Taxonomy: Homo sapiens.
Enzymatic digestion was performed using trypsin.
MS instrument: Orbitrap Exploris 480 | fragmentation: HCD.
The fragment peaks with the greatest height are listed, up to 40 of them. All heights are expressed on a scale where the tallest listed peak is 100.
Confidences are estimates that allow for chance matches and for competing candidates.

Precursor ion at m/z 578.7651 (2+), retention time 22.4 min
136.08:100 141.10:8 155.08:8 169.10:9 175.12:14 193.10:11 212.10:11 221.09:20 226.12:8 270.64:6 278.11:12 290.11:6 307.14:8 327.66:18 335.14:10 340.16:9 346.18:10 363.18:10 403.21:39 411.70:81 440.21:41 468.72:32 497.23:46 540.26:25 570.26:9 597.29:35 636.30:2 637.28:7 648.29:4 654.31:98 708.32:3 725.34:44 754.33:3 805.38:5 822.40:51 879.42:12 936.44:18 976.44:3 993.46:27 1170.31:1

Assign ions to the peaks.
175.12 = y1 +R, 346.18 = y3 +GN, 403.21 = y4 +G, 540.26 = y5 +H, 597.29 = y6 +G, 654.31 = y7 +G, 327.66 = y7++, 725.34 = y8 +A, 363.18 = y8++, 822.40 = y9 +P, 411.70 = y9++, 879.42 = y10 +G, 440.21 = y10++, 936.44 = y11 +G, 468.72 = y11++, 993.46 = y12 +G, 497.23 = y12++, 221.09 = b2 +YG, 278.11 = b3 +G, 335.14 = b4 +G, 754.33 = b9, 637.28 = y7-NH3, 708.32 = y8-NH3, 976.44 = y12-NH3, 193.10 = a2, 307.14 = a4, 141.10 = internal PA-CO, 155.08 = internal GP, 169.10 = internal PA, 212.10 = internal GGP, 226.12 = internal GPA, 136.08 = Imm-Y

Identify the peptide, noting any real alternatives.
YGGGPAGGHGGNR (confidence 0.99)

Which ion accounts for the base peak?
The ion at m/z 136.08 is Imm-Y, corresponding to the immonium ion of tyrosine.

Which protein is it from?
ATP-dependent DNA/RNA helicase DHX36 (DHX36, Q9H2U1), residues 22 to 34.

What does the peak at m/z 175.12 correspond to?
m/z: 175.12 | Ion: y1 | Description: the last residue (R), charge 1+

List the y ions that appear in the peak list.
y1, y3, y4, y5, y6, y7, y8, y9, y10, y11 and y12.